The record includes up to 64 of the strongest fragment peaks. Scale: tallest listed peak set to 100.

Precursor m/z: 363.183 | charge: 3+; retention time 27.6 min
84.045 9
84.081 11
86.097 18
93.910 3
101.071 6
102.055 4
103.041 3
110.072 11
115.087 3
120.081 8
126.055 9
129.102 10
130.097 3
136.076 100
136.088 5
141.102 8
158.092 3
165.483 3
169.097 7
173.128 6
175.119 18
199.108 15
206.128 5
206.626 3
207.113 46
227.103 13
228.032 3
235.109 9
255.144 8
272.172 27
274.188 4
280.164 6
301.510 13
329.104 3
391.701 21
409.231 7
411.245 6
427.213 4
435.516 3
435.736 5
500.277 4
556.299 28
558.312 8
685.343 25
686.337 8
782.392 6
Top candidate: AYAPEFHPR
Estimated confidence: confident, 99%
Mods: none
Chemical formula: C51H70N14O13
Share of listed intensity explained: 71%
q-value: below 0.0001
Neutral mass: 1086.527 Da
Residues the ladder does not order: A1-Y2
Assigned peaks: Y immonium 136.08, a2 207.11, y4 556.30, y2 272.17, y5 685.34, y6^2 391.70, y1 175.12, int. PE-28 199.11, int. PE 227.10, H immonium 110.07, b2 235.11, E-18 immonium 84.05, int. AP-28 141.10, F immonium 120.08, y2-17 255.14, y3 409.23, int. AP 169.10, y6 782.39, E immonium 102.06, y1-17 158.09

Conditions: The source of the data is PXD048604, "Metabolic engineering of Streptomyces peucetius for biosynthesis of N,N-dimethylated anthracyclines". The analysed material came from Streptomyces peucetius subsp. caesius. Protein digestion was performed with trypsin. MS instrument: Q Exactive HF | fragmentation: HCD.